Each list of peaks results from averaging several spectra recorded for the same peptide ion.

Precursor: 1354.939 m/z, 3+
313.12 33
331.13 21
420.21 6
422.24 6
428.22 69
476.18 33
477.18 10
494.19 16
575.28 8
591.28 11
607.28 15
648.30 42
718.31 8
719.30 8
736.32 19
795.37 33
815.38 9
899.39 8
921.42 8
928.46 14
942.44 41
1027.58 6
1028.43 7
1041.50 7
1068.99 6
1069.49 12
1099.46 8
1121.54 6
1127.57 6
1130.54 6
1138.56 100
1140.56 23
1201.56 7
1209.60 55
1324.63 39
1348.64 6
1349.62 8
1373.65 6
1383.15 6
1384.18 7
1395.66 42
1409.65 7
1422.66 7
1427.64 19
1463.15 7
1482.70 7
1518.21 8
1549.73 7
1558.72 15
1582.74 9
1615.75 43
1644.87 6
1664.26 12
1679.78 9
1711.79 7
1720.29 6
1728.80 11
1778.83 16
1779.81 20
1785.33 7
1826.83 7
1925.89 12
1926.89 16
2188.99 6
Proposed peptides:
- NDTYLEYEAFAKKDWFDFYGYADAPVFFGGN(+0.98)SDAK - good, 85%
Formula: C192H252N40O59
Monoisotopic mass: 4061.7948 Da
Backbone bonds with an ion: 12 of 34
Order taken from the database: N1-T3, F10-A11, K12-W15, F16-D17, Y19-N31, S32-K35
Fragment assignments:
313.12: b3-H2O
331.13: b3
420.21: y4
476.18: b4-H2O
477.18: b4-H2O 13C
494.19: b4
607.28: b5
718.31: b6-H2O
719.30: b6-NH3
736.32: b6
899.39: b7
1028.43: b8
1068.99: b17++
1069.49: b17++ 13C
1099.46: b9
1121.54: y11-H2O
1373.65: y24++
1427.64: b12-H2O
1482.70: y26++
1518.21: y27++
1582.74: y28++
1664.26: y29++
1720.29: y30-NH3++
1728.80: y30++
1779.81: y17
1785.33: y31++
1926.89: y18
2188.99: y20

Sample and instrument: The analysed material came from Escherichia coli. Fragmentation type: HCD.